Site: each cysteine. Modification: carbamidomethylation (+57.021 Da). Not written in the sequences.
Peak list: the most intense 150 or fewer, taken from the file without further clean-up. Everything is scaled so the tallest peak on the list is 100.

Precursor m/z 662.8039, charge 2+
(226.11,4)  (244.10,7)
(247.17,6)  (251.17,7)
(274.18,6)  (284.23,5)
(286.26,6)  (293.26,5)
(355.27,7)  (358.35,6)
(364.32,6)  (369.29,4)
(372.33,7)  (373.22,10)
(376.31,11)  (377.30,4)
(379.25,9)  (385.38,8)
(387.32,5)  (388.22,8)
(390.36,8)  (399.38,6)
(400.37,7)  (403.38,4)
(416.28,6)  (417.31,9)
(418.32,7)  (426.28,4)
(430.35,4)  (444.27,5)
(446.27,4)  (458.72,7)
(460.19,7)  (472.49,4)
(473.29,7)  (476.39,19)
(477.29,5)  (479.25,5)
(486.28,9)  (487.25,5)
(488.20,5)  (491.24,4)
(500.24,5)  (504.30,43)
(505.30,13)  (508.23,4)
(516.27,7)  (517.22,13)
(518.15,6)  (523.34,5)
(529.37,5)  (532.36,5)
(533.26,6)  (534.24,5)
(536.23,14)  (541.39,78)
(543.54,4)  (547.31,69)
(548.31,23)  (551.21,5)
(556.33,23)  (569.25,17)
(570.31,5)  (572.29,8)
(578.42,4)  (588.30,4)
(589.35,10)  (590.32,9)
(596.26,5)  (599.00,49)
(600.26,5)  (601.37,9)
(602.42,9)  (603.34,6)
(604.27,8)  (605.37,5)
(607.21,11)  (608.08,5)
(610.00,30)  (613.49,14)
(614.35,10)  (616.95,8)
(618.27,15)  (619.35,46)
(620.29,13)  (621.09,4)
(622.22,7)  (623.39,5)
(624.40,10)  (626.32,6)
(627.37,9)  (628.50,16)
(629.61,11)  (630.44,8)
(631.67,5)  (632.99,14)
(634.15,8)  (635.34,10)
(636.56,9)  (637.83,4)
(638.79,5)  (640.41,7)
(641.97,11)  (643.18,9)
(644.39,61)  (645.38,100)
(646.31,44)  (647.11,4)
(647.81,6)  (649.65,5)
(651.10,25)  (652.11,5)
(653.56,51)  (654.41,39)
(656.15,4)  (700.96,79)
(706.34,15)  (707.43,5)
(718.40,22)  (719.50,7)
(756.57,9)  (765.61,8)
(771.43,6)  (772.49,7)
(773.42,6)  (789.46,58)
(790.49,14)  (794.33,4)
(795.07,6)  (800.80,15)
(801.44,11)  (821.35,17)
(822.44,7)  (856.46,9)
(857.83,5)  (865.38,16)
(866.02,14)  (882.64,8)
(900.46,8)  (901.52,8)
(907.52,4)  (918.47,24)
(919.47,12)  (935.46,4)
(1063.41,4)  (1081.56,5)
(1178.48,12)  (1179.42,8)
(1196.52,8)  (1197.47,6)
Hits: {"GADYEAVDKNDK": 0.99}
PTMs: none | Chemical formula: C55H85N15O23 | Precursor error: -0.8 ppm | Intensity explained: 32% | Backbone bonds with an ion: 9 of 11 | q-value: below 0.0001 | Observed mass: 1323.593 Da | Stretches of unproven order: G1-A2, N10-D11
Fragment ions:
226.11	b3-H2O
244.10	b3
376.31	y3
379.25	a4
486.28	y4-H2O
504.30	y4
505.30	y4 isotope
508.23	a5
536.23	b5
541.39	y9++
599.00	y10++
607.21	b6
608.08	b6 isotope
619.35	y5
620.29	y5 isotope
653.56	p-H2O++
706.34	b7
707.43	b7 isotope
718.40	y6
719.50	y6 isotope
771.43	y7-H2O
789.46	y7
790.49	y7 isotope
821.35	b8
822.44	b8 isotope
900.46	y8-H2O
918.47	y8
919.47	y8 isotope
1081.56	y9
1178.48	b11
1179.42	b11 isotope
1196.52	y10
1197.47	y10 isotope

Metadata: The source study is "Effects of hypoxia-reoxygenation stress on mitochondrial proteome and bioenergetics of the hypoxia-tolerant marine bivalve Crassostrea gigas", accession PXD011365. Sample source (organism): Magallana gigas. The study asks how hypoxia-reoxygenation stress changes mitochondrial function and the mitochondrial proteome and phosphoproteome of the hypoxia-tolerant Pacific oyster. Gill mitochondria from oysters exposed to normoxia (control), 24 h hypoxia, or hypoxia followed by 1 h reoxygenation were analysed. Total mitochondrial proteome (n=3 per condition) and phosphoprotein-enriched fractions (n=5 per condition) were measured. Experimental condition: material: gill mitochondria; extract: phosphoprotein-enriched mitochondrial proteins. The protease here was trypsin. Fragments were measured at unit resolution, so match them within 0.5 m/z.